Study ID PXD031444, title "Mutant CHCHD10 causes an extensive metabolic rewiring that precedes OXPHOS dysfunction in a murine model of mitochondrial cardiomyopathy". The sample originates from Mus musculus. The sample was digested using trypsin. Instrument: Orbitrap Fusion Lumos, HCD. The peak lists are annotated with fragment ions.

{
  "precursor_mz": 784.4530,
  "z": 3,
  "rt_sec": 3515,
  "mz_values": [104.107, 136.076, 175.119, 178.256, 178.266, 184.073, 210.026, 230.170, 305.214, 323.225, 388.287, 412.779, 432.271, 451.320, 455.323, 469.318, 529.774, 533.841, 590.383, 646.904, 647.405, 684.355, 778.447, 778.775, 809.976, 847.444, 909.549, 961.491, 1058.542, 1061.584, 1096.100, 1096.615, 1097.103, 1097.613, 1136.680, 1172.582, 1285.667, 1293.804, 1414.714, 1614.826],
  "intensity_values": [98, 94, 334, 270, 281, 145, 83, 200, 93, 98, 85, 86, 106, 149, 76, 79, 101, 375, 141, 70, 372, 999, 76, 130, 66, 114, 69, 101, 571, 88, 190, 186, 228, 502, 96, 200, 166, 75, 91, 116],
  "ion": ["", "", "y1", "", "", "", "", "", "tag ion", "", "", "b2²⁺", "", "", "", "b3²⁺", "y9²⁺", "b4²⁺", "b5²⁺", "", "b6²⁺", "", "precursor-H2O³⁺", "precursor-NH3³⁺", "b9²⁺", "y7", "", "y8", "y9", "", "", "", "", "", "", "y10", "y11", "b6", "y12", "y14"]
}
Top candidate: (tmtpro)-K(tmtpro)SLELNPNNC(cam)TALLR [99%]
Chemical formula: C89[13C]14H177N25[15N]4O30S; Theoretical neutral mass: 2350.3288 Da; Error: +3.6 ppm; Backbone bonds with an ion: 10 of 14; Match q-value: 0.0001